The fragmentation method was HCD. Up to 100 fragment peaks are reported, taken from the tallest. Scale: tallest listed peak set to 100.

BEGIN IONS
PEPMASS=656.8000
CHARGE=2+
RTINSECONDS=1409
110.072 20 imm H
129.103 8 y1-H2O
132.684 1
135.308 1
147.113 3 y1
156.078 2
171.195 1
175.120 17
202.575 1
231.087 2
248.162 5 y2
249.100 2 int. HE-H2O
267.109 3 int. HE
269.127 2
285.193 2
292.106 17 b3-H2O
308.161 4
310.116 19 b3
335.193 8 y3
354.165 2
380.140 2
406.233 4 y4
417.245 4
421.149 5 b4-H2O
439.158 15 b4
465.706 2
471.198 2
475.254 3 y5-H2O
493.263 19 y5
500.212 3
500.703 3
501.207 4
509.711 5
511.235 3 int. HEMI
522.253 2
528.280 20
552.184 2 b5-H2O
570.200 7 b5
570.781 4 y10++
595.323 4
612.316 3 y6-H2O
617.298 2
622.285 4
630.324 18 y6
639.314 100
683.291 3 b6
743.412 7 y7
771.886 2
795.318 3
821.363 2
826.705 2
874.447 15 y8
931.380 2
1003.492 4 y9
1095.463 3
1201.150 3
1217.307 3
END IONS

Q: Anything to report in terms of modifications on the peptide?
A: No, nothing to report.

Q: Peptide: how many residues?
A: A total of 12 residues.

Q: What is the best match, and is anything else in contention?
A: GDHEMIHSASTK (90%)

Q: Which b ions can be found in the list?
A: b3, b4, b5 and b6.

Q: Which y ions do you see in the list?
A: y1, y2, y3, y4, y5, y6, y7, y8, y9 and y10.

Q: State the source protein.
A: 7-alpha-hydroxycholest-4-en-3-one 12-alpha-hydroxylase (CYP8B1, Q9UNU6), residues 118 to 129.

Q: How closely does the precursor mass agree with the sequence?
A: Calculation gives m/z 656.8012, hence an error of -1.8 ppm.